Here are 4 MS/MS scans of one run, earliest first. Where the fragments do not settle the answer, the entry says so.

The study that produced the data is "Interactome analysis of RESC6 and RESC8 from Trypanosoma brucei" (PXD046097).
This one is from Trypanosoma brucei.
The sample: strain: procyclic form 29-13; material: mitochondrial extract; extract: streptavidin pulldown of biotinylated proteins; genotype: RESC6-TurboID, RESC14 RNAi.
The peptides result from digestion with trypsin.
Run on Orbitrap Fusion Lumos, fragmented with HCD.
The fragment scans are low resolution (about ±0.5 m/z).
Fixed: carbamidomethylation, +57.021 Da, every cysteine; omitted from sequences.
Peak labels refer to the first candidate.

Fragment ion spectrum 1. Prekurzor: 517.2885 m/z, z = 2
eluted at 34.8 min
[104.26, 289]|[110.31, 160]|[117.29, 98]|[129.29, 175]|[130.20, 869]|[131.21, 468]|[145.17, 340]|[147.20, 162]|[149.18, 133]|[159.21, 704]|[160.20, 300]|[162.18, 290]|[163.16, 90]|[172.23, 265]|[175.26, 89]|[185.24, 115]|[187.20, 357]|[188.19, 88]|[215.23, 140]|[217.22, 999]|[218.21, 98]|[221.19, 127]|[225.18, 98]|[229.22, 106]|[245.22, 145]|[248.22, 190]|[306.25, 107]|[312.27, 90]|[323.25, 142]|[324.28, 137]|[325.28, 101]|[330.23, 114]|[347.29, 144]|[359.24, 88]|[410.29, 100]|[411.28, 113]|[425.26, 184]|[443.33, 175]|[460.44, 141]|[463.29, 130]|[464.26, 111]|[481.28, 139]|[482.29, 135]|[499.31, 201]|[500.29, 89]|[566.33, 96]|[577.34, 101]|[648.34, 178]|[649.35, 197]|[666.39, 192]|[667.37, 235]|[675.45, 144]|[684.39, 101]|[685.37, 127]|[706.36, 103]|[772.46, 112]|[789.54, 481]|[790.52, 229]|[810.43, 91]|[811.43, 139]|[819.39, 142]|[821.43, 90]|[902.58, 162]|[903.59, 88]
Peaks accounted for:
y1 +K	147.20
y2 +T	248.22
y3 +V	347.29
y4 +L	460.44
y6 +NT	675.45
y7 +N	789.54
y8 +L	902.58
b2 +ML	245.22
b3 +N	359.24
y1-NH3	130.20
y3-NH3	330.23
y7-NH3	772.46
a2	217.22
y7 13C	790.52
y8 13C	903.59
ID: MLNNTLVTK (highly likely, 95%)
Modifications: none | Protein: Succinate--CoA ligase [ADP-forming] subunit beta, mitochondrial (Tb10.6k15.3250, Q38AM2)

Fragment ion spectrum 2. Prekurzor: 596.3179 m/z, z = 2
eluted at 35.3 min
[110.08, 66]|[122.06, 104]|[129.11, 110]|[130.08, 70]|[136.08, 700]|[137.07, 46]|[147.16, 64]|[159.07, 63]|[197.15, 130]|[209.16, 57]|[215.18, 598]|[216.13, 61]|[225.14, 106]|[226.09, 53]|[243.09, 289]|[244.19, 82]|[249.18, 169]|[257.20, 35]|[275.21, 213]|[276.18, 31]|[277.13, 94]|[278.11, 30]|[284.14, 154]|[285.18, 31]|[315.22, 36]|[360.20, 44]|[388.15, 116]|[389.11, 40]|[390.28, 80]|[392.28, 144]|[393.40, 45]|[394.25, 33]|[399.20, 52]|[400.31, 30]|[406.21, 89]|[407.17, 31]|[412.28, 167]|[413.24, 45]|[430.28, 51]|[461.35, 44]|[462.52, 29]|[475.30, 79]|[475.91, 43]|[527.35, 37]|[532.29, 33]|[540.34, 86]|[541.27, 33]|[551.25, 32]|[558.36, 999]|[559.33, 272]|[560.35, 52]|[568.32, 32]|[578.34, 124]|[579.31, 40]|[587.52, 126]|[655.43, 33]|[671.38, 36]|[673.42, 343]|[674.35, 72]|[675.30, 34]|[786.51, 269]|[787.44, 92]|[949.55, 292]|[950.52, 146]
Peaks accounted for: none made
ID: unassigned

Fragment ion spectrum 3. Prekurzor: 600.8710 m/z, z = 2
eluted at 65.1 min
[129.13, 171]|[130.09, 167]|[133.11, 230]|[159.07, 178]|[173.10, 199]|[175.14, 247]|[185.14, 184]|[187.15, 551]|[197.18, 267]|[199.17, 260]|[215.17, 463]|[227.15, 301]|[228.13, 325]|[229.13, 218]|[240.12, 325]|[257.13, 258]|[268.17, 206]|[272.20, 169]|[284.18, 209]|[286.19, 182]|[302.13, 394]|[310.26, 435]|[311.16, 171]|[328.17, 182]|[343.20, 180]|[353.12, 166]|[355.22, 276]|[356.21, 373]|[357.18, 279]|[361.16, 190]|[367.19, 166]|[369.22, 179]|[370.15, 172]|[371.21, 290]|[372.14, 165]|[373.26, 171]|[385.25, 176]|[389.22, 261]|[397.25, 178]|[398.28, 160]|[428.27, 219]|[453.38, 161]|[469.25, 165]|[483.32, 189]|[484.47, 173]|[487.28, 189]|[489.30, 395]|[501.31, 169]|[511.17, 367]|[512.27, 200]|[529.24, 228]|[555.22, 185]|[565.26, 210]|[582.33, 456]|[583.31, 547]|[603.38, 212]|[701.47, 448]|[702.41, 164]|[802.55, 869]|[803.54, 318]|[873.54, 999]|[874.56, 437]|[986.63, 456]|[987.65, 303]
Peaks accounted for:
y1 +R	175.14
y4 +SNI	489.30
y6 +VL	701.47
y7 +T	802.55
y8 +A	873.54
y9 +I	986.63
b2 +LT	215.17
b3 +I	328.17
y3-NH3	385.25
b2-H2O	197.18
b3-H2O	310.26
a2	187.15
a4	371.21
y6 13C	702.41
y7 13C	803.54
y8 13C	874.56
y9 13C	987.65
ID: LTIATVLSNIR (almost certain, 99%)
Modifications: none | Protein: Uncharacterized protein (Tb05.29K2.760, Q57VV7)

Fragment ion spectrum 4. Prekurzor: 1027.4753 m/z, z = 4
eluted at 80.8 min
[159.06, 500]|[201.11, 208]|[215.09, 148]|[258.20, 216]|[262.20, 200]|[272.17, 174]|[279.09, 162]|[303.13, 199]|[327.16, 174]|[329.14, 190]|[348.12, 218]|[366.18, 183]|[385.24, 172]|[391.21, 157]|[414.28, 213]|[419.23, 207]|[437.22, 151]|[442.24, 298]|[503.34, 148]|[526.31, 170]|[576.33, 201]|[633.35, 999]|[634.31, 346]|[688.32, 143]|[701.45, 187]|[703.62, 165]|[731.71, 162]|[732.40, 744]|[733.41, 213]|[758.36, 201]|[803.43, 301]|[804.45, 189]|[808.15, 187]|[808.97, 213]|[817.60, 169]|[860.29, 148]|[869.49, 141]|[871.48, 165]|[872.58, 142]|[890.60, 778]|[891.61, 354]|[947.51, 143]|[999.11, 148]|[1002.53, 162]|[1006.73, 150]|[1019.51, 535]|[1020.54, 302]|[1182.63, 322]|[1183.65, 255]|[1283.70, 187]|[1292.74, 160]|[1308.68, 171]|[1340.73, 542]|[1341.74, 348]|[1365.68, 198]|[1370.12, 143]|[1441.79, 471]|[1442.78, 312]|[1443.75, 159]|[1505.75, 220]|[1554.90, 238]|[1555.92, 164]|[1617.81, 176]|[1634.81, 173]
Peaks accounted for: none made
ID: no peptide assigned